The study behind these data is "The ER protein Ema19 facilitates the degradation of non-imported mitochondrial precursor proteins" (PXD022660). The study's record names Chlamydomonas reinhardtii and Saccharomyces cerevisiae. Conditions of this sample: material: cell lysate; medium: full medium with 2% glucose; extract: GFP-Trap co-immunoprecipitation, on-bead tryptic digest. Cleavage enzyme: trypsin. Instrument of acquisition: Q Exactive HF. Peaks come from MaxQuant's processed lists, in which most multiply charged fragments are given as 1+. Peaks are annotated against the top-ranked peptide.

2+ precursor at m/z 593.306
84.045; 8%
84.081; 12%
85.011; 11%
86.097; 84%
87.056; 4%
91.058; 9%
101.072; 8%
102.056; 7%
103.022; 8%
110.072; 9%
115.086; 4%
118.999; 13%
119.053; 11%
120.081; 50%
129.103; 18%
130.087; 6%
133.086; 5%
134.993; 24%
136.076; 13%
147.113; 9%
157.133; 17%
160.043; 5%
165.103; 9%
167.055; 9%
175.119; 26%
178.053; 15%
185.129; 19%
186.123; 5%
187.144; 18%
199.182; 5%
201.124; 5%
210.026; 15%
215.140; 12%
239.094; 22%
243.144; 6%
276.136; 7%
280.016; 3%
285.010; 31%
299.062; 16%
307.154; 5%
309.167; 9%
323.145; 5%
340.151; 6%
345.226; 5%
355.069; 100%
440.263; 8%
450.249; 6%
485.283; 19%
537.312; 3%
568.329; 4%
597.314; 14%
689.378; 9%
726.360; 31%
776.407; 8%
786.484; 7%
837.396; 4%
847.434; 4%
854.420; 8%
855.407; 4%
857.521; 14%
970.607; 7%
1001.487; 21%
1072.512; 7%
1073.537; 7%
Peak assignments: [(175.119, "y1"), (450.249, "y3"), (597.314, "y4"), (726.360, "y5"), (854.420, "y6"), (1001.487, "y7"), (1072.512, "y8"), (185.129, "b2"), (837.396, "y6-NH3"), (157.133, "a2"), (84.045, "immonium E-H2O"), (86.097, "immonium L/I"), (101.072, "immonium Q"), (102.056, "immonium E"), (120.081, "immonium F")]
Shortlist:
#1 IAFQEFFQR: 99%
Modifications: none | Formula: C57H80N14O14 | Backbone bonds with an ion: 7 of 8 | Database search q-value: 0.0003